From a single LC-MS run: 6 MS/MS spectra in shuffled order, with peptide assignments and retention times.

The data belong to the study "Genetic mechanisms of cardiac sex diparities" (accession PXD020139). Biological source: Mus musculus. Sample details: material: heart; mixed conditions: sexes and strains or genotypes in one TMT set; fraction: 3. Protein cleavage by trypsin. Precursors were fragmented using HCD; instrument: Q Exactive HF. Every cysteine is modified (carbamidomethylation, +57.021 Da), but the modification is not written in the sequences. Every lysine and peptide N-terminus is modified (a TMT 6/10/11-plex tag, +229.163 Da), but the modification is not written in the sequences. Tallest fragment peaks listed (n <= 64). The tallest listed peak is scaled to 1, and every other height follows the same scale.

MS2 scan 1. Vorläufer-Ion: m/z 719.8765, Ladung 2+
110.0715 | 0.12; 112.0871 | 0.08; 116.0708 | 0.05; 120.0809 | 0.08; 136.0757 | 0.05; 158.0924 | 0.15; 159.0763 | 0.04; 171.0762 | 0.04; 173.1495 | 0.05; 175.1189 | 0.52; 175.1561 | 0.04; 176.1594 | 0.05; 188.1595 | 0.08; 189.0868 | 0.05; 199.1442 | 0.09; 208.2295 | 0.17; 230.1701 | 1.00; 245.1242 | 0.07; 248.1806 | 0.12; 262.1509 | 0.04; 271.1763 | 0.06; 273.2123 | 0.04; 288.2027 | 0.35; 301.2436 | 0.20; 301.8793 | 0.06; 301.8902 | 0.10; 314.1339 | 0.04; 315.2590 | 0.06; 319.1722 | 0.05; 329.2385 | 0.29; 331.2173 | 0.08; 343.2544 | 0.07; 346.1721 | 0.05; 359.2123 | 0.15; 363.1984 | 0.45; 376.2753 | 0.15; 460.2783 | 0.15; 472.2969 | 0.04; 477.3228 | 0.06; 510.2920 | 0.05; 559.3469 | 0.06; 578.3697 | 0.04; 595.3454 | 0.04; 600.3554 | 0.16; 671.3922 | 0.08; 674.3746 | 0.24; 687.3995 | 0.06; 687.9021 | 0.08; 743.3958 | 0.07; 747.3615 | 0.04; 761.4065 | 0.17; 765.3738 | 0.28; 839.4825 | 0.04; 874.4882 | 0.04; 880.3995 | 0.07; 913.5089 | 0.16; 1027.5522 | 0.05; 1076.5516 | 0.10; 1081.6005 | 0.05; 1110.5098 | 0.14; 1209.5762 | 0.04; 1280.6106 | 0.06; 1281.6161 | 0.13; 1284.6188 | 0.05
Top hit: VMVDSISDTSR
Conf.: confident, 99%
Peak labels:
m/z 175.1189: y(1)
m/z 262.1509: y(2)
m/z 363.1984: y(3)
m/z 765.3738: y(7)
m/z 880.3995: y(8)
m/z 1110.5098: y(10)
m/z 329.2385: b(1)
m/z 460.2783: b(2)
m/z 559.3469: b(3)
m/z 674.3746: b(4)
m/z 761.4065: b(5)
m/z 874.4882: b(6)
m/z 1076.5516: b(8)
m/z 158.0924: y(1)-NH3
m/z 245.1242: y(2)-NH3
m/z 346.1721: y(3)-NH3
m/z 747.3615: y(7)-H2O
m/z 743.3958: b(5)-H2O
m/z 301.2436: a(1)
m/z 171.0762: TS-H2O internal
m/z 189.0868: TS internal
m/z 112.0871: imm R-NH3
m/z 230.1701: cleaved tag
Retention time: 79.8 min

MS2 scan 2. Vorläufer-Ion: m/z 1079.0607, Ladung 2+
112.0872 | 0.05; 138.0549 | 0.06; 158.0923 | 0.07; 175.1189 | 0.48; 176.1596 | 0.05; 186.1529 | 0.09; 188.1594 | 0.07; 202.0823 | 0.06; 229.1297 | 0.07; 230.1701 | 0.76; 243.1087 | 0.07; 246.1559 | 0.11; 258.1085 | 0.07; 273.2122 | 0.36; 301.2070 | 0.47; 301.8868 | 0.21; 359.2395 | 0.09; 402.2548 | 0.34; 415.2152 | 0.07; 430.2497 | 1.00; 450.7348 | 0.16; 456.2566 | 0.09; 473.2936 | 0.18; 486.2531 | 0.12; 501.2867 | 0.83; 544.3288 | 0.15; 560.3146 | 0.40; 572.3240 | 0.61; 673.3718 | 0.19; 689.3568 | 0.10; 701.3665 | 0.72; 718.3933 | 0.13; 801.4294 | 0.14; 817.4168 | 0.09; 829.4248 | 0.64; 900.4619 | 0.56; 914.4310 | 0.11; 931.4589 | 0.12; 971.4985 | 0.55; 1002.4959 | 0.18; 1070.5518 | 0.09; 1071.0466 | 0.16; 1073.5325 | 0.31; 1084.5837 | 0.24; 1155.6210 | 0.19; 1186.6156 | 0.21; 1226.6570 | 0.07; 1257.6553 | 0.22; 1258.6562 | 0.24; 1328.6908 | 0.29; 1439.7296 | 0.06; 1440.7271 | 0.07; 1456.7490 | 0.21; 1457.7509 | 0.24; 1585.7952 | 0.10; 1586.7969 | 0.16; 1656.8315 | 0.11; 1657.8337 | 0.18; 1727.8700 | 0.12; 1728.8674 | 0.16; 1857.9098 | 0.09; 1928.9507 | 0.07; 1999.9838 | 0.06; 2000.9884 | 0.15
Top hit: AEAAEQAALAANQESNIAR
Conf.: confident, 99%
Peak labels:
m/z 175.1189: y(1)
m/z 246.1559: y(2)
m/z 359.2395: y(3)
m/z 560.3146: y(5)
m/z 689.3568: y(6)
m/z 817.4168: y(7)
m/z 931.4589: y(8)
m/z 1002.4959: y(9)
m/z 1073.5325: y(10)
m/z 1186.6156: y(11)
m/z 1257.6553: y(12)
m/z 1328.6908: y(13)
m/z 1456.7490: y(14)
m/z 1585.7952: y(15)
m/z 1656.8315: y(16)
m/z 1727.8700: y(17)
m/z 301.2070: b(1)
m/z 430.2497: b(2)
m/z 501.2867: b(3)
m/z 572.3240: b(4)
m/z 701.3665: b(5)
m/z 829.4248: b(6)
m/z 900.4619: b(7)
m/z 971.4985: b(8)
m/z 1084.5837: b(9)
m/z 1155.6210: b(10)
m/z 1226.6570: b(11)
m/z 158.0923: y(1)-NH3
m/z 229.1297: y(2)-NH3
m/z 456.2566: y(4)-NH3
m/z 914.4310: y(8)-NH3
m/z 1439.7296: y(14)-NH3
m/z 273.2122: a(1)
m/z 402.2548: a(2)
m/z 473.2936: a(3)
m/z 544.3288: a(4)
m/z 673.3718: a(5)
m/z 801.4294: a(6)
m/z 1070.5518: parent-NH3 2+
m/z 202.0823: SN internal
m/z 243.1087: NQ internal
m/z 258.1085: EQ internal
m/z 112.0872: imm R-NH3
m/z 230.1701: cleaved tag
m/z 1071.0466: parent-NH3 2+ iso1
m/z 1258.6562: y(12) iso1
m/z 1440.7271: y(14)-NH3 iso1
m/z 1457.7509: y(14) iso1
m/z 1586.7969: y(15) iso1
m/z 1657.8337: y(16) iso1
m/z 1728.8674: y(17) iso1
Retention time: 89.7 min

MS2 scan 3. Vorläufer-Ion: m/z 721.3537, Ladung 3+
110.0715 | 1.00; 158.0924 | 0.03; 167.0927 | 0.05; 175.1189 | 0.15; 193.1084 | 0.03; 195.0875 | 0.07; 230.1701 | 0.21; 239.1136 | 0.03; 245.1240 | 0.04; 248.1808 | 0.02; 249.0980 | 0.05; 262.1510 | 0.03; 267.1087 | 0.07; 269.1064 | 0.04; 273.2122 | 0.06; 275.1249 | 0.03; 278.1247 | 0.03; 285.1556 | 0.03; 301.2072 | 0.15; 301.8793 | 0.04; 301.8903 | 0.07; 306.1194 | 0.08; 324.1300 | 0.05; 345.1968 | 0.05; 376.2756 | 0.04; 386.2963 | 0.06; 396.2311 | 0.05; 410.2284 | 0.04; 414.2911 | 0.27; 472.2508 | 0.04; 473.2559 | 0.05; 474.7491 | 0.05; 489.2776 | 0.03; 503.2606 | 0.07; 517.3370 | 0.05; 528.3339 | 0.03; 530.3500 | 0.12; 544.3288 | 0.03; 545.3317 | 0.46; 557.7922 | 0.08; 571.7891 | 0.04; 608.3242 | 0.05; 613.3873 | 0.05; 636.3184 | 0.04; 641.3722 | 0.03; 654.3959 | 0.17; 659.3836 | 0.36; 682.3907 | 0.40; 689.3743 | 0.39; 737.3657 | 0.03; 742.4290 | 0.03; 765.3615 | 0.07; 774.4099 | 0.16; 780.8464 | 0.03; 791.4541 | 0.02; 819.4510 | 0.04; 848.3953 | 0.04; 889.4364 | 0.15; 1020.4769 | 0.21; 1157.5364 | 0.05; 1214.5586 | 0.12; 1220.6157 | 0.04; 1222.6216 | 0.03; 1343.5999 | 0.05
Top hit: AIMHHEGHMDDGLNLSR
Conf.: confident, 99%
Peak labels:
m/z 175.1189: y(1)
m/z 262.1510: y(2)
m/z 489.2776: y(4)
m/z 659.3836: y(6)
m/z 774.4099: y(7)
m/z 889.4364: y(8)
m/z 1020.4769: y(9)
m/z 1157.5364: y(10)
m/z 1214.5586: y(11)
m/z 1343.5999: y(12)
m/z 301.2072: b(1)
m/z 414.2911: b(2)
m/z 545.3317: b(3)
m/z 682.3907: b(4)
m/z 819.4510: b(5)
m/z 410.2284: b(5) 2+
m/z 474.7491: b(6) 2+
m/z 503.2606: b(7) 2+
m/z 571.7891: b(8) 2+
m/z 780.8464: b(12) 2+
m/z 158.0924: y(1)-NH3
m/z 245.1240: y(2)-NH3
m/z 472.2508: y(4)-NH3
m/z 641.3722: y(6)-H2O
m/z 273.2122: a(1)
m/z 386.2963: a(2)
m/z 517.3370: a(3)
m/z 654.3959: a(4)
m/z 791.4541: a(5)
m/z 167.0927: GH-CO internal
m/z 195.0875: GH internal
m/z 239.1136: HE-CO internal
m/z 249.0980: HE-H2O internal
m/z 267.1087: HE internal
m/z 269.1064: MH internal
m/z 275.1249: HH internal
m/z 285.1556: GLN internal
m/z 306.1194: HEG-H2O internal
m/z 324.1300: HEG internal
m/z 110.0715: imm H
m/z 230.1701: cleaved tag
Retention time: 54.4 min

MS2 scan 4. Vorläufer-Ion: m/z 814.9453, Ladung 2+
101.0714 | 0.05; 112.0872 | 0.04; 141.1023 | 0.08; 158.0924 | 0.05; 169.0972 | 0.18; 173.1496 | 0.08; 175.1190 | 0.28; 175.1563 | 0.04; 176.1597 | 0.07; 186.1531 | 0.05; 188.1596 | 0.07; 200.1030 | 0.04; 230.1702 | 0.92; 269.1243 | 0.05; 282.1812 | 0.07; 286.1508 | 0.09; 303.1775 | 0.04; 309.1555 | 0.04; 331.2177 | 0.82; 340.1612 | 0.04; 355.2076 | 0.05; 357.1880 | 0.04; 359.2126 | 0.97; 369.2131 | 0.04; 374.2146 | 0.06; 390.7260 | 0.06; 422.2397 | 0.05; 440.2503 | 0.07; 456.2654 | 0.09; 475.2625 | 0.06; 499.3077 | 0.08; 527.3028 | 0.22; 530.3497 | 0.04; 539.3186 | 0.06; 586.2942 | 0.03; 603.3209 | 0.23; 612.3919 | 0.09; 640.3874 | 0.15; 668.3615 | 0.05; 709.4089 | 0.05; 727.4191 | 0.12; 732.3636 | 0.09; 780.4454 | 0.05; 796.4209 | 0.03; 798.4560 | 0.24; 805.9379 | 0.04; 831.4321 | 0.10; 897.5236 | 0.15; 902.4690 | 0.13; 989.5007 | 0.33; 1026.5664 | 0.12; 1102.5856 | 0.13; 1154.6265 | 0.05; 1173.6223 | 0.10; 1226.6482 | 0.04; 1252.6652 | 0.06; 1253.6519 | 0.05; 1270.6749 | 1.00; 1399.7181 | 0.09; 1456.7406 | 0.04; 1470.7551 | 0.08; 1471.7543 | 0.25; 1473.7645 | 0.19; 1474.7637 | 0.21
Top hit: EPAISAVEQTAQR
Conf.: confident, 99%
Peak labels:
m/z 175.1190: y(1)
m/z 303.1775: y(2)
m/z 374.2146: y(3)
m/z 475.2625: y(4)
m/z 603.3209: y(5)
m/z 732.3636: y(6)
m/z 831.4321: y(7)
m/z 902.4690: y(8)
m/z 989.5007: y(9)
m/z 1102.5856: y(10)
m/z 1173.6223: y(11)
m/z 1270.6749: y(12)
m/z 359.2126: b(1)
m/z 456.2654: b(2)
m/z 527.3028: b(3)
m/z 640.3874: b(4)
m/z 727.4191: b(5)
m/z 798.4560: b(6)
m/z 897.5236: b(7)
m/z 1026.5664: b(8)
m/z 1154.6265: b(9)
m/z 158.0924: y(1)-NH3
m/z 286.1508: y(2)-NH3
m/z 357.1880: y(3)-NH3
m/z 586.2942: y(5)-NH3
m/z 1252.6652: y(12)-H2O
m/z 1253.6519: y(12)-NH3
m/z 709.4089: b(5)-H2O
m/z 780.4454: b(6)-H2O
m/z 331.2177: a(1)
m/z 499.3077: a(3)
m/z 612.3919: a(4)
m/z 805.9379: parent-H2O 2+
m/z 141.1023: PA-CO internal
m/z 169.0972: PA internal
m/z 200.1030: AQ internal
m/z 282.1812: PAI internal
m/z 369.2131: PAIS internal
m/z 440.2503: PAISA internal
m/z 539.3186: PAISAV internal
m/z 101.0714: imm Q
m/z 112.0872: imm R-NH3
m/z 230.1702: cleaved tag
Retention time: 77.1 min

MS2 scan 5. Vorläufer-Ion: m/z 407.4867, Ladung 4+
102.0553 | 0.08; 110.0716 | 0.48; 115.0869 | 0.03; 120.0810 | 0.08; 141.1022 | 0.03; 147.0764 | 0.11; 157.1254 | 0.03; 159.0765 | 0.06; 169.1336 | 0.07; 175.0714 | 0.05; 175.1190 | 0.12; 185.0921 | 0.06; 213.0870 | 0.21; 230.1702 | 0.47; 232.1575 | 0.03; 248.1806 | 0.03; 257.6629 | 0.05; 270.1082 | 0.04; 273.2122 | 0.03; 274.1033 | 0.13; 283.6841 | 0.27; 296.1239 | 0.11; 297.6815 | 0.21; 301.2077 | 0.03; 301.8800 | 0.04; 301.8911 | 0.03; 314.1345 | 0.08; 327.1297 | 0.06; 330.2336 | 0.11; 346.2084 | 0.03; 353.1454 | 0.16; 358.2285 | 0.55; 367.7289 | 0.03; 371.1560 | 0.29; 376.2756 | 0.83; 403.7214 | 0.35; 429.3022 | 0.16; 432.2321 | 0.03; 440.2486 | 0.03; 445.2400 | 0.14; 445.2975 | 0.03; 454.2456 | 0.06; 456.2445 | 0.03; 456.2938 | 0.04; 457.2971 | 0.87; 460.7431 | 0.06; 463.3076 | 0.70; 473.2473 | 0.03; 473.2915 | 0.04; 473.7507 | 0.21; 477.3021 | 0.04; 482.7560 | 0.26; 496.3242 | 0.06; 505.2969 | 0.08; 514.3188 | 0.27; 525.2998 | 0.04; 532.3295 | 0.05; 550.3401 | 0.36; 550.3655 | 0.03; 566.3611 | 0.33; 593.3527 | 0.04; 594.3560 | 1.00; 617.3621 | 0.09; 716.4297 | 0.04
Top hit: QVHPDTGISSK
Conf.: confident, 99%
Peak labels:
m/z 376.2756: y(1)
m/z 463.3076: y(2)
m/z 232.1575: y(2) 2+
m/z 550.3401: y(3)
m/z 358.2285: b(1)
m/z 457.2971: b(2)
m/z 594.3560: b(3)
m/z 297.6815: b(3) 2+
m/z 346.2084: b(4) 2+
m/z 403.7214: b(5) 2+
m/z 454.2456: b(6) 2+
m/z 482.7560: b(7) 2+
m/z 445.2975: y(2)-H2O
m/z 532.3295: y(3)-H2O
m/z 445.2400: b(6)-H2O 2+
m/z 473.7507: b(7)-H2O 2+
m/z 330.2336: a(1)
m/z 429.3022: a(2)
m/z 566.3611: a(3)
m/z 147.0764: SS-CO internal
m/z 159.0765: TG internal
m/z 175.0714: SS internal
m/z 185.0921: PD-CO internal
m/z 213.0870: PD internal
m/z 274.1033: DTG internal
m/z 296.1239: PDT-H2O internal
m/z 314.1345: PDT internal
m/z 371.1560: PDTG internal
m/z 110.0716: imm H
m/z 230.1702: cleaved tag
Retention time: 48.6 min

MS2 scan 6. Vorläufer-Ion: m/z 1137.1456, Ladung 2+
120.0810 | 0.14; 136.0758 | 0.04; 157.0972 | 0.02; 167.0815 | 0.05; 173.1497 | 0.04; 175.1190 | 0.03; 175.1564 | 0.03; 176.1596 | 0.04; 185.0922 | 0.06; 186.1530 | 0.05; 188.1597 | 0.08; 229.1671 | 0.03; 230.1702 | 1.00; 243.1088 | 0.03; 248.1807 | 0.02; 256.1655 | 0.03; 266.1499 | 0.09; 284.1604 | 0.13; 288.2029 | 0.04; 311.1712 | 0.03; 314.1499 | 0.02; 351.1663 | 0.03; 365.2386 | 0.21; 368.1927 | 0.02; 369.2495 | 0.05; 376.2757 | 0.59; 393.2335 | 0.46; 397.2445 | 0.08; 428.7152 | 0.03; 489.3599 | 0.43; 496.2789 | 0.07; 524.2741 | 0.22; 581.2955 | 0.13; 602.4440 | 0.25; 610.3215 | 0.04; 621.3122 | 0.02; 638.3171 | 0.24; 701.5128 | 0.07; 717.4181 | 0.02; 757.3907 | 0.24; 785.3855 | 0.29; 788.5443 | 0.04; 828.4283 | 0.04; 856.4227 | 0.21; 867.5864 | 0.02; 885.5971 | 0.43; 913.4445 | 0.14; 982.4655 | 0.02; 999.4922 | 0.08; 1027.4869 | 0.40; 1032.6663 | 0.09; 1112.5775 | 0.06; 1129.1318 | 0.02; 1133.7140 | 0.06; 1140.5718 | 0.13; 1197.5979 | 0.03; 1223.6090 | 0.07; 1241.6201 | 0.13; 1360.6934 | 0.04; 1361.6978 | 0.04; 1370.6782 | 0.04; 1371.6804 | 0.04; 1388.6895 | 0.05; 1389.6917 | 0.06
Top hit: YMGGFAGNITFPSVILK
Conf.: confident, 99%
Peak labels:
m/z 376.2757: y(1)
m/z 489.3599: y(2)
m/z 602.4440: y(3)
m/z 701.5128: y(4)
m/z 788.5443: y(5)
m/z 885.5971: y(6)
m/z 1032.6663: y(7)
m/z 1133.7140: y(8)
m/z 393.2335: b(1)
m/z 524.2741: b(2)
m/z 581.2955: b(3)
m/z 638.3171: b(4)
m/z 785.3855: b(5)
m/z 856.4227: b(6)
m/z 913.4445: b(7)
m/z 1027.4869: b(8)
m/z 1140.5718: b(9)
m/z 1241.6201: b(10)
m/z 1388.6895: b(11)
m/z 867.5864: y(6)-H2O
m/z 1223.6090: b(10)-H2O
m/z 1370.6782: b(11)-H2O
m/z 365.2386: a(1)
m/z 496.2789: a(2)
m/z 610.3215: a(4)
m/z 757.3907: a(5)
m/z 828.4283: a(6)
m/z 999.4922: a(8)
m/z 1112.5775: a(9)
m/z 1360.6934: a(11)
m/z 157.0972: PS-CO internal
m/z 167.0815: PS-H2O internal
m/z 185.0922: PS internal
m/z 243.1088: AGN internal
m/z 266.1499: PSV-H2O internal
m/z 284.1604: PSV internal
m/z 397.2445: PSVI internal
m/z 120.0810: imm F
m/z 136.0758: imm Y
m/z 230.1702: cleaved tag
m/z 1361.6978: a(11) iso1
m/z 1371.6804: b(11)-H2O iso1
m/z 1389.6917: b(11) iso1
Retention time: 132.5 min